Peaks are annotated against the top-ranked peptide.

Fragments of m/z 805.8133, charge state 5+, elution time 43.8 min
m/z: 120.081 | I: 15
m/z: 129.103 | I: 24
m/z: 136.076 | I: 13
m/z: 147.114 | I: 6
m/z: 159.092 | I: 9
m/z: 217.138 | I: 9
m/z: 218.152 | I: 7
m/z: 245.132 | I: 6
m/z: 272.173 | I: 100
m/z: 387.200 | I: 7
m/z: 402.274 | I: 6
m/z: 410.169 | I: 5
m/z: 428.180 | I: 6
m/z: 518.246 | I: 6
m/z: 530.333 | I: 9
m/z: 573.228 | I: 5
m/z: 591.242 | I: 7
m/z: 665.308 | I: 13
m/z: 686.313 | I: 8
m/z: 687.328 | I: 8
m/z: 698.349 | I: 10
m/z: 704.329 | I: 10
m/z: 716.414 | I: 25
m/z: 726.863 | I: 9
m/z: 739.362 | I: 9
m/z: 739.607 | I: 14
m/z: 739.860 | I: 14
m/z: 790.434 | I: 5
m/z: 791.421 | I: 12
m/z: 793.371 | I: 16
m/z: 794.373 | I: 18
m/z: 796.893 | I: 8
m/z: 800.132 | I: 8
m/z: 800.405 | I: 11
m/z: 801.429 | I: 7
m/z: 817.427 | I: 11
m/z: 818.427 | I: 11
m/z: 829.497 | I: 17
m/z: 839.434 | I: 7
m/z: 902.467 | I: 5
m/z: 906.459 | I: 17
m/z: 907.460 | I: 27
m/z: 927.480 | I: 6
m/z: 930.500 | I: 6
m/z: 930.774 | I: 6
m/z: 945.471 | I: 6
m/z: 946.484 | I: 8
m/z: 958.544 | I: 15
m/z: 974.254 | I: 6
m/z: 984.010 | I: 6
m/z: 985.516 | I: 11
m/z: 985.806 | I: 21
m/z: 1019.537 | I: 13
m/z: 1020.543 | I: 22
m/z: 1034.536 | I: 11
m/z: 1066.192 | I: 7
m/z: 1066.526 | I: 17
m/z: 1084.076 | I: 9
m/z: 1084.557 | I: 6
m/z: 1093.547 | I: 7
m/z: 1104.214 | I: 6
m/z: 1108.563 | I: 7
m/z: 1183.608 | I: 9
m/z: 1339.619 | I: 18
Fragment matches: {"147.114": "y1 +K", "218.152": "y2 +A", "402.274": "y4 +AI", "530.333": "y5 +Q", "716.414": "y6 +W", "829.497": "y7 +L", "958.544": "y8 +E", "1108.563": "b10", "1093.547": "b19^2", "1066.192": "b28^3", "129.103": "y1-H2O", "796.893": "b14-NH3^2", "120.081": "imm F", "136.076": "imm Y", "159.092": "imm W", "1066.526": "b28^3+i"}
Matches:
  (-17.03)-QLVVAHDTNFKPFEFKGEDGKYTGFDIELWQAIAK | fairly confident, 90%
Intensity explained: 25%; Backbone bonds with an ion: 9 of 34; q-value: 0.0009; From protein: Glutamine ABC transporter, periplasmic glutamine-binding protein (glnH, Q72FV6); Protein positions: 25-59; Precursor neutral mass: 4024.030 Da; Residues whose order the peaks leave open: Q1-F10, K11-D19, G20-I27, A32-I33
Likely interfering peptide: TGGPDYLLQFMDPR, 2+, precursor 805.39. Ions: y2 272.173, y3 387.200, b5 428.180, y4 518.246, b6 591.242, b7 704.329, y6 793.371, y7 906.459, b9 945.471, y8 1019.537

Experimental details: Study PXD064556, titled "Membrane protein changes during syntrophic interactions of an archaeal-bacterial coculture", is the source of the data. The study's record names Nitratidesulfovibrio vulgaris str. Hildenborough and Methanococcus maripaludis S2. The protease used was trypsin. Data were collected with HCD fragmentation on Orbitrap Exploris 480.